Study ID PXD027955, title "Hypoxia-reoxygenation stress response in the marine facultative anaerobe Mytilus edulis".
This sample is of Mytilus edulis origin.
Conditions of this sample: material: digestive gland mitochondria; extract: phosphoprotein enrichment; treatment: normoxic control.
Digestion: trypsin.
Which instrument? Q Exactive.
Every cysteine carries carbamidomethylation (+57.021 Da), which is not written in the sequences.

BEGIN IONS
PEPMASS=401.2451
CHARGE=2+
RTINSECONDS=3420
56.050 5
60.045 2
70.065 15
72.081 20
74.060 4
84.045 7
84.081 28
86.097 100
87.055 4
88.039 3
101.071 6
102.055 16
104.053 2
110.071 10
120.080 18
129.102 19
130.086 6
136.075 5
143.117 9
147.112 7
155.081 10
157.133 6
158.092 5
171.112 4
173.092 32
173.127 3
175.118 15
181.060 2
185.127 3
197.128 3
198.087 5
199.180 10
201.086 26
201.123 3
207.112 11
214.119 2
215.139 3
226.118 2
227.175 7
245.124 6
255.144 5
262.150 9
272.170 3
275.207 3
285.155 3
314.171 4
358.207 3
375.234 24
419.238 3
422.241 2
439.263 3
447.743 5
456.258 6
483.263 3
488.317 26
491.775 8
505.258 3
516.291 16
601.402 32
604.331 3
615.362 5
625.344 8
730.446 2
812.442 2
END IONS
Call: AELLLSR (high)
PTMs: none; Elemental formula: C35H64N10O11; Theoretical neutral mass: 800.4756 Da; Mass error: +0.1 ppm; Explained intensity: 53%; Bonds covered: 6 of 6; Order not fixed by the main ion series: none
Identified fragments:
86.097 → imm L/I
173.092 → a2
601.402 → y5
488.317 → y4
201.086 → b2
375.234 → y3
102.055 → imm E
175.118 → y1
199.180 → int(LL-CO)
262.150 → y2
84.045 → imm E-H2O
227.175 → int(LL)
245.124 → y2-NH3
158.092 → y1-NH3
314.171 → b3
201.123 → int(LS)
358.207 → y3-NH3
173.127 → int(LS-CO)
60.045 → imm S
730.446 → y6